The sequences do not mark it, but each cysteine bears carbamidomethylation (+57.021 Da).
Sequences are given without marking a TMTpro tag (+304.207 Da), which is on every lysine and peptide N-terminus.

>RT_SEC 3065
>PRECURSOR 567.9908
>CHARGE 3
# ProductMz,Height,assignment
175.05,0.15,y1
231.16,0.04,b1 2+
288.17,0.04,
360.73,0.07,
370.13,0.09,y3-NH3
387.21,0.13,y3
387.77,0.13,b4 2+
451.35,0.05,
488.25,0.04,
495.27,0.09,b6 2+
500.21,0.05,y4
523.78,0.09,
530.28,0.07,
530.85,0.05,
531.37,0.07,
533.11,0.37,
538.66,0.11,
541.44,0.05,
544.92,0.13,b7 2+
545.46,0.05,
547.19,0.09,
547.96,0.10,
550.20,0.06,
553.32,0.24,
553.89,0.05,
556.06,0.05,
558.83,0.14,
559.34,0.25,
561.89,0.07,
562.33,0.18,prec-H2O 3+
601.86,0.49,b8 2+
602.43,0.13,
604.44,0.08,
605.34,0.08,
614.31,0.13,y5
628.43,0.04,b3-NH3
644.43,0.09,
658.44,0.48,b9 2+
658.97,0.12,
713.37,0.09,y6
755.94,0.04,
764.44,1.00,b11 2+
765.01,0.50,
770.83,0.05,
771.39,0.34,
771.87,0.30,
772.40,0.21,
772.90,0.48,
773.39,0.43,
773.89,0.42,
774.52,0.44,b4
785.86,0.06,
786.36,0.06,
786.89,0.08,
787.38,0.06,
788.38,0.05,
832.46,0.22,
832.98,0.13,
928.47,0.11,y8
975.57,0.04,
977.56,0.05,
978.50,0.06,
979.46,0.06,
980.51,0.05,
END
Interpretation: RIAESQVNIPDR
ID confidence: very high
PTMs: only the fixed ones
Elemental formula: C66[13C]7H125N21[15N]2O23
Backbone bonds with an ion: 7 of 11
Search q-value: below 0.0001

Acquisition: Origin (species): Streptomyces formicae. Sample conditions: material: whole-cell biomass; medium: SFM agar; time: 5 days growth. Digested with trypsin. Fragment spectra were generated by CID and measured on Orbitrap Eclipse. Fragments were measured at unit resolution, so match them within 0.5 m/z.